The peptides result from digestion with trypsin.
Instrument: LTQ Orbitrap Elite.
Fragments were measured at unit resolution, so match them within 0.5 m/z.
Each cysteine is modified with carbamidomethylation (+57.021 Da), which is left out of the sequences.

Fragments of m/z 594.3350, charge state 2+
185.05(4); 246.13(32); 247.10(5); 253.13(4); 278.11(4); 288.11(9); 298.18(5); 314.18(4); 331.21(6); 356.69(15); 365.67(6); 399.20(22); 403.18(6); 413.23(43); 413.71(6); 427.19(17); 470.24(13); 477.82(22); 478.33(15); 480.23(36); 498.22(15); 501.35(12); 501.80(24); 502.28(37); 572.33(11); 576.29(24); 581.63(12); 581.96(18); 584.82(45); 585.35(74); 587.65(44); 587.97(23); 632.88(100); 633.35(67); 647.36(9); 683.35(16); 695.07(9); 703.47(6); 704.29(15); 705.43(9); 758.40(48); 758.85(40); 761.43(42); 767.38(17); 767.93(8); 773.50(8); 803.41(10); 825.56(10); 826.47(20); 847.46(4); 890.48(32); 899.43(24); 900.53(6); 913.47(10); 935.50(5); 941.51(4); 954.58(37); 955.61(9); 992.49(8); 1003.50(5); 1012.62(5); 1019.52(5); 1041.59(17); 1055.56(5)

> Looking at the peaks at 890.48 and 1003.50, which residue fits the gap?
Gap of 113.02 observed, consistent with residue mass 113.08 for leucine or isoleucine (L/I).

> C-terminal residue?
It is lysine (K).

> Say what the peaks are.
y6 704.29; y7 761.43; y8 890.48; y9 1003.50; y9++ 502.28; b2 185.05; b3 298.18; b4 427.19; b9 913.47; b10 1041.59; y4-H2O 498.22; a4 399.20

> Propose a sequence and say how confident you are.
LAIEGTSQIQK
Estimated probability: 0.99
Other contenders: none close

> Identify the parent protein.
Chaperone protein ClpB (clpB, A0A1E7YLA4), residues 467 to 477.

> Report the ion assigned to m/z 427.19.
The m/z 427.19 peak is b4, meaning the first 4 residues (LAIE), charge 1+.

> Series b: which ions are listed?
b2, b3, b4, b9 and b10.